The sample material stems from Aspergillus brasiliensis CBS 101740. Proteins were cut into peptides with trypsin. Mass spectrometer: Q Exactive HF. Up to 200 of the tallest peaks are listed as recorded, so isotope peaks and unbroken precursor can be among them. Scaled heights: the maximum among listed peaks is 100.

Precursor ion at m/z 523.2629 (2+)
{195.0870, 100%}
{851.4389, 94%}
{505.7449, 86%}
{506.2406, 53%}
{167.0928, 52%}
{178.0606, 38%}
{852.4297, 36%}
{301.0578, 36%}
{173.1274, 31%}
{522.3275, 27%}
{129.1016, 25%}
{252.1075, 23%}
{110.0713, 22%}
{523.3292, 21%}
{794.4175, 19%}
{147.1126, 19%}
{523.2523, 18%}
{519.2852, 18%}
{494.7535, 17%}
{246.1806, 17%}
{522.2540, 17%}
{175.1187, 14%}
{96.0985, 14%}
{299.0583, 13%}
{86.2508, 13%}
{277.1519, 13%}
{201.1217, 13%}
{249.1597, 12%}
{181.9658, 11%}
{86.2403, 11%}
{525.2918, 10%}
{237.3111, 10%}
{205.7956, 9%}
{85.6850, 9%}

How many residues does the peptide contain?
Peptide length = 10 residues.

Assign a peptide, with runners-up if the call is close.
GHGFQGVTSR
Probability correct: 99%

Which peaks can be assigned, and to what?
110.07: immonium H
167.09: a(2)
173.13: int. VT-CO
175.12: y(1)
195.09: b(2)
201.12: int. VT
252.11: b(3)
494.75: y(9)++
519.29: y(5)
794.42: y(7)
851.44: y(8)

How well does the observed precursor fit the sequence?
The mass error is +1.1 ppm, as the calculated m/z is 523.2623.